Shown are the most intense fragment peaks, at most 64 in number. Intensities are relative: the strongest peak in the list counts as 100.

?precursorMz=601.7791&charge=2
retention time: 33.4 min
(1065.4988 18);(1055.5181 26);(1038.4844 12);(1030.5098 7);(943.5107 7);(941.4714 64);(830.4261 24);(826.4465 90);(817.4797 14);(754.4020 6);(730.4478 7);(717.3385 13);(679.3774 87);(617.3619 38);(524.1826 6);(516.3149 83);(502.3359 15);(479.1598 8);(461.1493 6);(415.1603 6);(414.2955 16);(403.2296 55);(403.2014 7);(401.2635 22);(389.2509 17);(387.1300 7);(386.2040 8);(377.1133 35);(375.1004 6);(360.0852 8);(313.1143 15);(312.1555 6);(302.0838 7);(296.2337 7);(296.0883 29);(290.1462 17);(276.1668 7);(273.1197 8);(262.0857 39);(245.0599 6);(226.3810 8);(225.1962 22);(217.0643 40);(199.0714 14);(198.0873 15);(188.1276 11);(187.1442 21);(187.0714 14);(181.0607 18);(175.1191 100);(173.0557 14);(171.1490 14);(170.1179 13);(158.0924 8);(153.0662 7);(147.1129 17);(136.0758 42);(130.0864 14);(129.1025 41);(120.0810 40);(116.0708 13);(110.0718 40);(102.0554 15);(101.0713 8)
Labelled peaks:
175.1191 → y1
290.1462 → y2
403.2296 → y3
516.3149 → y4
679.3774 → y5
826.4465 → y6
941.4714 → y7
1055.5181 → y8
262.0857 → b2
377.1133 → b3
524.1826 → b4
158.0924 → y1-NH3
273.1197 → y2-NH3
386.2040 → y3-NH3
1038.4844 → y8-NH3
198.0873 → b2-CH4SO
245.0599 → b2-NH3
313.1143 → b3-CH4SO
360.0852 → b3-NH3
120.0810 → imm. F
136.0758 → imm. Y
Suggested sequence: M(ox)NDFYILDR
Conf.: 99%
Modified residues: oxidation on M1
Theoretical neutral mass: 1201.5438 Da
Cleavages seen: 8 of 8
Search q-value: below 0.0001
Source protein: Anoctamin-6 (Ano6, Q6P9J9)
Protein's organism: Mus musculus

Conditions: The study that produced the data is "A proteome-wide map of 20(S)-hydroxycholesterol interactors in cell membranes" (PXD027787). Source species: Mus musculus. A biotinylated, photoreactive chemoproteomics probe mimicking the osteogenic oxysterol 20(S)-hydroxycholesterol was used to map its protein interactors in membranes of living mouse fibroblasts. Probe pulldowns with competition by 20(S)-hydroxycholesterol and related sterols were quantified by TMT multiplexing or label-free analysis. Experimental condition: strain: NIH3T3; material: cell lysate; extract: biotinylated 20(S)-hydroxycholesterol probe pulldown. Proteins were cut into peptides with trypsin. Acquired with HCD fragmentation.